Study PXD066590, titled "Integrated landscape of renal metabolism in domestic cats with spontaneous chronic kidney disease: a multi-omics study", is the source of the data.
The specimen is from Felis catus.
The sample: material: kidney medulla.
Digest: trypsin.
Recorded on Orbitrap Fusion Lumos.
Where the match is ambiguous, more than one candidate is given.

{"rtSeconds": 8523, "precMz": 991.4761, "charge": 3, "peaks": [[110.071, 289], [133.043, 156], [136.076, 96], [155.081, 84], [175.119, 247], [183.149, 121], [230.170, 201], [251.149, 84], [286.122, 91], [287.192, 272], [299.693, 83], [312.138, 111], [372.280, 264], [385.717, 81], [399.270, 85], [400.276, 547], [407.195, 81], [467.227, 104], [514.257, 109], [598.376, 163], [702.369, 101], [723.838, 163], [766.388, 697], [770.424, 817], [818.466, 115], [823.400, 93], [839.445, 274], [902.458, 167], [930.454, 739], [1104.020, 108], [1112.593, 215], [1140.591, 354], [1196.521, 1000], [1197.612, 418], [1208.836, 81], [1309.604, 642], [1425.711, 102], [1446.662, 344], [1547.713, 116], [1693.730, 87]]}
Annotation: 175.119 y1 | 467.227 y3 | 766.388 y5 | 1196.521 y9 | 1309.604 y10 | 1446.662 y11 | 723.838 y11++ | 1547.713 y12 | 287.192 b1 | 400.276 b2 | 598.376 b4 | 770.424 b6 | 930.454 b7 | 1140.591 b9 | 1197.612 b10 | 1425.711 b12 | 1104.020 b19++ | 823.400 b14-H2O++ | 372.280 a2 | 902.458 a7 | 1112.593 a9 | 155.081 internal GP | 251.149 internal HL | 286.122 internal GPM | 110.071 imm. H | 133.043 imm. C(cam) | 136.076 imm. Y | 230.170 cleaved tag
Proposed peptides:
1) [+229.1629]-GLPTGDC[+57.0215]PLGPMTHLGEEDWLYER: secure, 99%
Mods: a TMT 6/10/11-plex tag on the N-terminus and carbamidomethylation on C7
Elemental formula: C128[13C]4H199N32[15N]O41S2
Share of listed intensity explained: 87%
Bonds covered: 14 of 23
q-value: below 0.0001
From protein: pyridoxal 5'-phosphate synthase (PNPO, A0ABI8AJ43)
Protein positions: 234-257
Precursor neutral mass: 2971.406 Da
Residues whose order the peaks leave open: P3-T4, G5-D6, P8-L9, P11-M12, G16-D19, W20-L21, Y22-E23